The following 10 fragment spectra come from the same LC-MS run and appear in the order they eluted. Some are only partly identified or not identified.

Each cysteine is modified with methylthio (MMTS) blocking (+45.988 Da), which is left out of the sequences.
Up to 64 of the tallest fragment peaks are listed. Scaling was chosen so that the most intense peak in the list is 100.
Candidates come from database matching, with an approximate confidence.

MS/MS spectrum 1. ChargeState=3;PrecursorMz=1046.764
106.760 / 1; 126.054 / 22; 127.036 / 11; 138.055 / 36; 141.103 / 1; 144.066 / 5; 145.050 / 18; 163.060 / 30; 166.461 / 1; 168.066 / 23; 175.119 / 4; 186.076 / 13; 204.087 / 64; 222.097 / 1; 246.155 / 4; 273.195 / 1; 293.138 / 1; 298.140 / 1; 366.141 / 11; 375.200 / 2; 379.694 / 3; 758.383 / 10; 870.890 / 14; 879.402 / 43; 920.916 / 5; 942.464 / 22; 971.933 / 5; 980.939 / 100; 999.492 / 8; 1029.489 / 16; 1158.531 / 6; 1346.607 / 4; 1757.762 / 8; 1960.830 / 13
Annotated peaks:
175.119 y1
246.155 y2
375.200 y3
758.383 y8
379.694 y8++
942.464 y10
1029.489 y11
1158.531 y12
1346.607 y14
298.140 b3
141.103 a2
138.055 ox HexNAc fragment
144.066 ox HexNAc fragment
168.066 ox HexNAc-2H2O
186.076 ox HexNAc-H2O
204.087 ox HexNAc
366.141 ox HexHexNAc
879.402 Y0++
980.939 Y1++
1757.762 Y0
Best hit: APEN[+1378.4757]STESPSPSGAAEAR with an M+2 precursor [90%]
Modified residues: an N-glycan of composition HexNAc2Hex6 on N4
Bonds covered: 9 of 17
Taxon: Gallus gallus

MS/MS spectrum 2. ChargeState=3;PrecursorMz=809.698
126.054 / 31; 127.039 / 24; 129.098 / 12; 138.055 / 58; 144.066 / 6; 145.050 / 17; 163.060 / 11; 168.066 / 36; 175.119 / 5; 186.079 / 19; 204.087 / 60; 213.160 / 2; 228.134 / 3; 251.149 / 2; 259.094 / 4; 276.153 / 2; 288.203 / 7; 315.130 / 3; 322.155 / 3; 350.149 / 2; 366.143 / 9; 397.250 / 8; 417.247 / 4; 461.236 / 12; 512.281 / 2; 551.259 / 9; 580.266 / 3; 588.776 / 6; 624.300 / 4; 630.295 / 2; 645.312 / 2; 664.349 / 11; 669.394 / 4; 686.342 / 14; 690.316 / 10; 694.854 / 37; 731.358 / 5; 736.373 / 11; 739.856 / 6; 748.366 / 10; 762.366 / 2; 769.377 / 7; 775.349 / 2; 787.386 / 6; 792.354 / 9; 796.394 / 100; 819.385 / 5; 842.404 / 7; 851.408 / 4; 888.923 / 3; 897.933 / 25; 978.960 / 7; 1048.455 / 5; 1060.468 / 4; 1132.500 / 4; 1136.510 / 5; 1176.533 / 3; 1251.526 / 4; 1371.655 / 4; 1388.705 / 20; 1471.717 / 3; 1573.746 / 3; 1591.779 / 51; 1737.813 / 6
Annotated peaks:
175.119 y1
288.203 y2
417.247 y3
762.366 y6
819.385 y7
1048.455 y9
588.776 y10++
645.312 y11++
213.160 b2
551.259 b10++
322.155 y5-H2O++
580.266 y10-NH3++
138.055 ox HexNAc fragment
144.066 ox HexNAc fragment
168.066 ox HexNAc-2H2O
186.079 ox HexNAc-H2O
204.087 ox HexNAc
366.143 ox HexHexNAc
694.854 Y0++
796.394 Y1++
897.933 Y2++
978.960 Y3++
1388.705 Y0
1591.779 Y1
Best hit: VLKDNGTEDEIR carrying about 1038 Da of N-glycan of unsettled composition [90%]

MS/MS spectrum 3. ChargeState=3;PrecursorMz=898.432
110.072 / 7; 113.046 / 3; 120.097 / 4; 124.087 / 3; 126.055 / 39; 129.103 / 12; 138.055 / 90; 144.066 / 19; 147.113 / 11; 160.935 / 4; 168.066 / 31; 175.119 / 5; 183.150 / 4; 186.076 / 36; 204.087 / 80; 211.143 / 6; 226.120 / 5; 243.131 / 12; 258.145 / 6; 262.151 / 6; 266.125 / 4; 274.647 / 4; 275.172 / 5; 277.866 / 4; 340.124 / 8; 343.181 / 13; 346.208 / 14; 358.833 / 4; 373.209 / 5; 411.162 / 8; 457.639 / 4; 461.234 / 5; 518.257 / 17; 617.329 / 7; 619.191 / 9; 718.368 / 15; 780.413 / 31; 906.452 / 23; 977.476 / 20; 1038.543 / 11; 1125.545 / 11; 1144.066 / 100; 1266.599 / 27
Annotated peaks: -
Best hit: not identified

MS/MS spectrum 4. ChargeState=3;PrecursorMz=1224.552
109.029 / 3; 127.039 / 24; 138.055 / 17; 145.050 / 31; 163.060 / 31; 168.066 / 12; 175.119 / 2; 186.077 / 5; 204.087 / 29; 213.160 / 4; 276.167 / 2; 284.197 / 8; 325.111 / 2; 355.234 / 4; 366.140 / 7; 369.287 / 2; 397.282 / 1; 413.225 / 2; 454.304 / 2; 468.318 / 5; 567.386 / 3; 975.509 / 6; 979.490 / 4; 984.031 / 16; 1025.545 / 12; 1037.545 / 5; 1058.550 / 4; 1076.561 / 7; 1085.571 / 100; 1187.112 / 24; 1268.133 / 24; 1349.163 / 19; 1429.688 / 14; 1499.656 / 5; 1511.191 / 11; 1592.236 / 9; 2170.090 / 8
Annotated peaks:
175.119 y1
276.167 y2
413.225 y3
213.160 b2
284.197 b3
397.282 b4
468.318 b5
567.386 b6
369.287 a4
138.055 ox HexNAc fragment
168.066 ox HexNAc-2H2O
186.077 ox HexNAc-H2O
204.087 ox HexNAc
366.140 ox HexHexNAc
984.031 Y0++
1085.571 Y1++
1187.112 Y2++
1268.133 Y3++
1349.163 Y4++
355.234 internal VAIA
Best hit: LVAIAVIDDKN[+1702.5813]SSVEHTR with an M+2 precursor [90%]
Modified residues: an N-glycan of composition HexNAc2Hex8 on N11
Bonds covered: 8 of 17
Taxon: Gallus gallus

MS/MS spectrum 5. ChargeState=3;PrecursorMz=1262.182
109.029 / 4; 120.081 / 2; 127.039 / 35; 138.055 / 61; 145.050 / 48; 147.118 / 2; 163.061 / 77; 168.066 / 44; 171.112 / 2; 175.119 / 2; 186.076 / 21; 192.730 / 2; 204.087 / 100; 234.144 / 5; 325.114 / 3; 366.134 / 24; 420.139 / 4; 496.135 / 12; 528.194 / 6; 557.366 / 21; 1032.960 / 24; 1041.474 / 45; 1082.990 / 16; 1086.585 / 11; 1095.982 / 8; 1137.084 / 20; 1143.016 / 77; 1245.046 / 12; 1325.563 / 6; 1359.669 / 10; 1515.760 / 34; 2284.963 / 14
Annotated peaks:
234.144 y2
557.366 y5
1086.585 y10
1359.669 y13
496.135 b4
138.055 ox HexNAc fragment
168.066 ox HexNAc-2H2O
186.076 ox HexNAc-H2O
204.087 ox HexNAc
366.134 ox HexHexNAc
528.194 ox Hex2HexNAc
1041.474 Y0++
1143.016 Y1++
1325.563 Y3++
120.081 F immonium
Best hit: TCNMIN[+1702.5813]GTDGTSFHPLISK [90%]
Modified residues: an N-glycan of composition HexNAc2Hex8 on N6
Bonds covered: 5 of 18
Taxon: Gallus gallus

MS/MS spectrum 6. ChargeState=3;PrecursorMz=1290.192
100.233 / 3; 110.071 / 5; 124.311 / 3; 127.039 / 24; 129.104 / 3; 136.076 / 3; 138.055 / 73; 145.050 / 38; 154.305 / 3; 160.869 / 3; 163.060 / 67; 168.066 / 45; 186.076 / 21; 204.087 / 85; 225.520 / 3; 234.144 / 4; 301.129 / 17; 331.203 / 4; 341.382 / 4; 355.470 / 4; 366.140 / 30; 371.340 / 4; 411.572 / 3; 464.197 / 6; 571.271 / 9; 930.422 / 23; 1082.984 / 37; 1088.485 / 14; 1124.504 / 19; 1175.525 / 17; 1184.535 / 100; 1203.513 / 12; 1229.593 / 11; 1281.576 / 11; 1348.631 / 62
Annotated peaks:
234.144 y2
571.271 y5
930.422 y8
1088.485 y10
1203.513 y11
301.129 b2
138.055 ox HexNAc fragment
168.066 ox HexNAc-2H2O
186.076 ox HexNAc-H2O
204.087 ox HexNAc
366.140 ox HexHexNAc
1082.984 Y0++
1184.535 Y1++
110.071 H immonium
136.076 Y immonium
Best hit: YHYN[+1702.5813]GTLLDGTPFDSSYSK with an M+1 precursor [90%]
Modified residues: an N-glycan of composition HexNAc2Hex8 on N4
Bonds covered: 6 of 18
Taxon: Gallus gallus

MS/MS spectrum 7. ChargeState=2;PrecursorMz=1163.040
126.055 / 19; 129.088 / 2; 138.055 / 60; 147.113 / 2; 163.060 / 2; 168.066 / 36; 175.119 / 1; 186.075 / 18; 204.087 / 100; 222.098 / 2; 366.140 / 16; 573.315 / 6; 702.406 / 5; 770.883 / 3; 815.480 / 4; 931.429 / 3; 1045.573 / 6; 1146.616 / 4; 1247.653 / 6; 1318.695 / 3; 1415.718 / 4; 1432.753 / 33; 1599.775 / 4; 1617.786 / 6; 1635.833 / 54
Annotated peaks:
147.113 y1
702.406 y6
815.480 y7
1045.573 y9
1146.616 y10
1247.653 y11
1318.695 y12
931.429 b9
138.055 ox HexNAc fragment
168.066 ox HexNAc-2H2O
186.075 ox HexNAc-H2O
204.087 ox HexNAc
366.140 ox HexHexNAc
1432.753 Y0
1635.833 Y1
Best hit: N[+892.3172]ATTTEIEALLEK [90%]
Modified residues: an N-glycan of composition HexNAc2Hex3 on N1
Bonds covered: 8 of 12
Taxon: Gallus gallus

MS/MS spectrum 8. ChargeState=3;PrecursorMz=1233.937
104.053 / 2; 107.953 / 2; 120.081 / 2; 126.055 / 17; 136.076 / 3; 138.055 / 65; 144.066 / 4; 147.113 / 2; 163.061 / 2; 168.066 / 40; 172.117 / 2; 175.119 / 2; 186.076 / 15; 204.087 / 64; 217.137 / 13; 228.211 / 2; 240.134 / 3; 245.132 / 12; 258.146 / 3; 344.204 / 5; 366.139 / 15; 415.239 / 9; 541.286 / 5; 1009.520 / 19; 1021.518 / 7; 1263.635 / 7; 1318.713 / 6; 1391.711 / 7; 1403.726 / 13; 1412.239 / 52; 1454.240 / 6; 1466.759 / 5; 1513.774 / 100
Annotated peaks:
147.113 y1
1318.713 y12
245.132 b2
344.204 b3
415.239 b4
1021.518 b9
1263.635 b11
1391.711 b12
258.146 y2-H2O
217.137 a2
138.055 ox HexNAc fragment
144.066 ox HexNAc fragment
168.066 ox HexNAc-2H2O
186.076 ox HexNAc-H2O
204.087 ox HexNAc
366.139 ox HexHexNAc
1009.520 Y1+++
1412.239 Y0++
1513.774 Y1++
104.053 M immonium
136.076 Y immonium
Best hit: MIVAYADKELEKNATTTEIEALLEK plus an N-glycan near 876 Da; its composition is open [90%]

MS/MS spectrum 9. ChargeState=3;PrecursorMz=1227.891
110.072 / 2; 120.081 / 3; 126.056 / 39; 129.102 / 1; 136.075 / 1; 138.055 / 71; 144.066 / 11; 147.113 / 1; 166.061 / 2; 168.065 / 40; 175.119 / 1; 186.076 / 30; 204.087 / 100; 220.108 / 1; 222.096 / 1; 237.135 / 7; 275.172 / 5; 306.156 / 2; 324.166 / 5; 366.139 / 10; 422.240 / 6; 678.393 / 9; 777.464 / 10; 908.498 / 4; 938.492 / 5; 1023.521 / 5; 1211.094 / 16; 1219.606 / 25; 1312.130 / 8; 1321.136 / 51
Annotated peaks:
147.113 y1
275.172 y3
422.240 y4
938.492 y9
237.135 b2
324.166 b3
678.393 b6
777.464 b7
908.498 b8
1023.521 b9
129.102 y1-H2O
306.156 b3-H2O
138.055 ox HexNAc fragment
144.066 ox HexNAc fragment
168.065 ox HexNAc-2H2O
186.076 ox HexNAc-H2O
204.087 ox HexNAc
366.139 ox HexHexNAc
1219.606 Y0++
1321.136 Y1++
110.072 H immonium
120.081 F immonium
Best hit: VHSLQLVMDFSNETSSQIFGAK with an N-glycan of about 1241 Da, composition not settled, taking the precursor as the M+2 isotope peak [90%]

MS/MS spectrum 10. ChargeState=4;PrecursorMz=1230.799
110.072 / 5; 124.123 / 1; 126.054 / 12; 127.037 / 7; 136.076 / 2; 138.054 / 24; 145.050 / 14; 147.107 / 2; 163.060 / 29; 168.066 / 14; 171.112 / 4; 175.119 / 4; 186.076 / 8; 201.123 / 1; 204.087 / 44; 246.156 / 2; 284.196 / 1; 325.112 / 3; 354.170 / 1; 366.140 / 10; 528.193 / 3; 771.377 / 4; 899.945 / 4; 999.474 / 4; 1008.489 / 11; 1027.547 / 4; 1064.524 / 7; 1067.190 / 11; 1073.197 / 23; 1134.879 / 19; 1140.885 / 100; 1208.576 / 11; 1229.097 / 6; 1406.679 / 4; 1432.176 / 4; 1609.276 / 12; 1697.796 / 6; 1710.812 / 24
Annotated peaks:
175.119 y1
246.156 y2
171.112 b2
284.196 b3
1027.547 b10
771.377 b14++
899.945 b17++
1064.524 b20++
999.474 b19-NH3++
138.054 ox HexNAc fragment
168.066 ox HexNAc-2H2O
186.076 ox HexNAc-H2O
204.087 ox HexNAc
366.140 ox HexHexNAc
528.193 ox Hex2HexNAc
1073.197 Y0+++
1140.885 Y1+++
1208.576 Y2+++
1609.276 Y0++
1710.812 Y1++
201.123 internal LS
110.072 H immonium
136.076 Y immonium
Best hit: AVLSADKLNDDYVHSGLSELLNEVSN[+1702.5813]STAR [90%]
Modified residues: an N-glycan of composition HexNAc2Hex8 on N26
Bonds covered: 8 of 29
Taxon: Gallus gallus

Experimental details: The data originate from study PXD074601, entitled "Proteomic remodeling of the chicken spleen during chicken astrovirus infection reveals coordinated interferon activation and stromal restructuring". This sample is of Gallus gallus origin. The study asks how chicken astrovirus infection, linked to white chick syndrome, changes the spleen proteome. Twenty-one-day-old specific-pathogen-free White Leghorn chickens were orally infected with the virus or given PBS, and spleens taken 4 days later were compared by label-free quantitative proteomics and integrated with earlier RNA-seq data. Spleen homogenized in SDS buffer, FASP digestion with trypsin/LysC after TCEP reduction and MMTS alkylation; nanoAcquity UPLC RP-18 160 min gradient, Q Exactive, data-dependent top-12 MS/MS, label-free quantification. enzyme=trypsin. Instrument used: Q Exactive.